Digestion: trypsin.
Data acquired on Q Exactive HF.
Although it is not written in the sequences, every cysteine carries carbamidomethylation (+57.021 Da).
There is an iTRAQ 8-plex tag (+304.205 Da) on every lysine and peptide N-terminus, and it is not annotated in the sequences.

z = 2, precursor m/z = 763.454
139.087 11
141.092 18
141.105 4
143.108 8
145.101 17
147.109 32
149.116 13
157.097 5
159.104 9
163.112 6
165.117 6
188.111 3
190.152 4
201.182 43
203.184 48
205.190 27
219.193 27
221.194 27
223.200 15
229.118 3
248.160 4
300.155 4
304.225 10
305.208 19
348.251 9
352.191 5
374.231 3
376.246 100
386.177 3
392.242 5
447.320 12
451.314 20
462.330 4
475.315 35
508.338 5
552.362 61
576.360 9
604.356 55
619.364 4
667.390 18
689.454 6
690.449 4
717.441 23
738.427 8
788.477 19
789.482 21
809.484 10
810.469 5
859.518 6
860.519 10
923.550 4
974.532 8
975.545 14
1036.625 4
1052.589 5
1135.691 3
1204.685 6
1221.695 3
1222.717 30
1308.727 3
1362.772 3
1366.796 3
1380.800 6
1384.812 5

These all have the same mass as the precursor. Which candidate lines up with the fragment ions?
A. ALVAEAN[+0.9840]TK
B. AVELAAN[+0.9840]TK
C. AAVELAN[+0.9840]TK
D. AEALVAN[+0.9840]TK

Choice B, AVELAAN[+0.9840]TK. Looking at matched b and y ions, we get 8 for A, 11 for B, 8 for C and 8 for D.

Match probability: 0.99
Peak labels: 451.314 = y1+ +K | 552.362 = y2+ +T | 667.390 = y3+ +N[+0.9840] | 738.427 = y4+ +A | 376.246 = b1+ +A | 475.315 = b2+ +V | 604.356 = b3+ +E | 717.441 = b4+ +L | 788.477 = b5+ +A | 859.518 = b6+ +A | 974.532 = b7+ +N[+0.9840] | 348.251 = a1+ | 447.320 = a2+ | 576.360 = a3+ | 229.118 = int(VE) | 305.208 = intact tag